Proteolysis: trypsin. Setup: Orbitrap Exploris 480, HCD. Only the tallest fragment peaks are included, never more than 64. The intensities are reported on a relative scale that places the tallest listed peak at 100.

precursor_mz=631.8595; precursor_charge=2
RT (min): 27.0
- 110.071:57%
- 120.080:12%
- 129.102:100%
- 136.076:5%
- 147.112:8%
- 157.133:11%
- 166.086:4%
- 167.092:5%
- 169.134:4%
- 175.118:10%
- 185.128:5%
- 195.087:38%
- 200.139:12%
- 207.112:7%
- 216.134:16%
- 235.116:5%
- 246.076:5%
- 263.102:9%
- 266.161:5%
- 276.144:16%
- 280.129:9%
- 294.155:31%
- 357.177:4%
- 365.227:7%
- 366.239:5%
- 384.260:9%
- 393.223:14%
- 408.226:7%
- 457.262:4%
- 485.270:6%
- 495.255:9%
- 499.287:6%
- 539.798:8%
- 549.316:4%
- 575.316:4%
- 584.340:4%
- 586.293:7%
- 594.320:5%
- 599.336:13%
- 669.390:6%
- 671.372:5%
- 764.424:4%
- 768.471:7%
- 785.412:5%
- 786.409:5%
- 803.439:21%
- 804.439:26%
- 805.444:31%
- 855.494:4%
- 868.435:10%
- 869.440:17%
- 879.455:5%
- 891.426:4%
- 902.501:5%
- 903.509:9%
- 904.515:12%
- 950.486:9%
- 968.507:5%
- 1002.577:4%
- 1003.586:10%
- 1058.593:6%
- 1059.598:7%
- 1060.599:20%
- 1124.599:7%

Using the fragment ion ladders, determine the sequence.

The precursor at m/z 631.8595, charge 2+, has a neutral mass of 1261.704 Da.

y series read C-terminus first; origin at water plus a proton (19.018):
y1 166.086: +147.068 = F
y2 280.129: +114.043 = N
y3 408.226: +128.097 = K
y4 495.255: +87.029 = S
y5 594.320: +99.065 = V
y7 764.424: +170.104 = a gap (could be A + V, or G + L/I, in either order)
y8 879.455: +115.031 = D
y9 950.486: +71.031 = A
Subtracting the last y ion from MH+: 312.23 = residues left unassigned

With a proton (1.007) as the starting point, the b ladder from the N-terminus reads:
b2 185.128: +184.121 = a gap (could be A + L/I, in either order)
b4 384.260: +199.132 = a gap (could be A + K, in either order)
b5 499.287: +115.027 = D
b7 669.390: +170.103 = a gap (could be A + V, or G + L/I, in either order)
b9 855.494: +186.104 = a gap (could be S + V, in either order)
Beyond the last b ion, up to the whole peptide (MH+, less water): 389.21 = residues left unassigned

Across the two ladders, b 185.128 to the complement of y 950.486: 128.11 = K

Reading, N- to C-terminus: (184.121 Da)KAD(170.103 Da)VSKNF (unresolved stretches are given as masses).

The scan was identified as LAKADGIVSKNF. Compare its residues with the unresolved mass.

- LA: calculated 184.121, observed 184.121
- GI: calculated 170.106, observed 170.103
Its calculated mass is 1261.703 Da, and the precursor gives 1261.704.

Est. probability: 0.99
Marked peaks: [(166.086, "y1"), (280.129, "y2"), (408.226, "y3"), (495.255, "y4"), (594.320, "y5"), (764.424, "y7"), (879.455, "y8"), (950.486, "y9"), (539.798, "y10 2+"), (575.316, "y11 2+"), (185.128, "b2"), (384.260, "b4"), (499.287, "b5"), (669.390, "b7"), (855.494, "b9"), (549.316, "b11 2+"), (263.102, "y2-NH3"), (157.133, "a2"), (357.177, "internal ADGI"), (120.080, "Imm-F")]